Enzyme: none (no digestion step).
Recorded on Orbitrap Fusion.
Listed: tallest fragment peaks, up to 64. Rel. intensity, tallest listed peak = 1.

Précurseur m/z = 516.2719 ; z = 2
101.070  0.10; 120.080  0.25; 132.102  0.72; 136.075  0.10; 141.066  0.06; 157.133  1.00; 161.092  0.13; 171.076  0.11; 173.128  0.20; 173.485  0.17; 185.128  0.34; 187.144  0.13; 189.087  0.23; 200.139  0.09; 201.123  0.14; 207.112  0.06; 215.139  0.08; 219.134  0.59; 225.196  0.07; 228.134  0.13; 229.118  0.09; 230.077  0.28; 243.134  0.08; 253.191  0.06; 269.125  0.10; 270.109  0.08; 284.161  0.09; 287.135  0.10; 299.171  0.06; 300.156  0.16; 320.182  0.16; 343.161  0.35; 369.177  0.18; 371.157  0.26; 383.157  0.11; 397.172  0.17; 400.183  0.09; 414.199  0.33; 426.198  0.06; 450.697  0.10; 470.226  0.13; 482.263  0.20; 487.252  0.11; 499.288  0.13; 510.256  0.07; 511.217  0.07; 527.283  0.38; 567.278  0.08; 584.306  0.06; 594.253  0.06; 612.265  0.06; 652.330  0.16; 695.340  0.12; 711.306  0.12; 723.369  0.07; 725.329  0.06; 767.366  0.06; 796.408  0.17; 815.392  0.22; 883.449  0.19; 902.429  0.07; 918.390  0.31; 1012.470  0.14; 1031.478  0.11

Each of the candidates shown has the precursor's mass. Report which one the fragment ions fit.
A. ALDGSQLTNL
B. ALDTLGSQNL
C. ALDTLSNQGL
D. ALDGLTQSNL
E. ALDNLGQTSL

Selected: E, ALDNLGQTSL. The b and y ion matches total 3 for A, 3 for B, 3 for C, 3 for D and 8 for E.

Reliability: firm
Interpreted peaks: 101.070 [Q immonium] | 132.102 [y1] | 157.133 [a2] | 161.092 [int TS-CO] | 171.076 [int TS-H2O] | 185.128 [b2] | 189.087 [int TS] | 200.139 [int NL-CO] | 201.123 [y2-H2O] | 219.134 [y2] | 228.134 [int NL] | 229.118 [int LD] | 230.077 [int DN] | 269.125 [int GQT-H2O] | 287.135 [int GQT] | 299.171 [int LGQ] | 300.156 [b3] | 320.182 [y3] | 343.161 [int LDN] | 397.172 [b4-NH3] | 400.183 [int DNLG] | 414.199 [b4] | 487.252 [y5-H2O] | 499.288 [a5] | 510.256 [b5-NH3] | 527.283 [b5] | 567.278 [b6-NH3] | 584.306 [b6] | 695.340 [b7-NH3]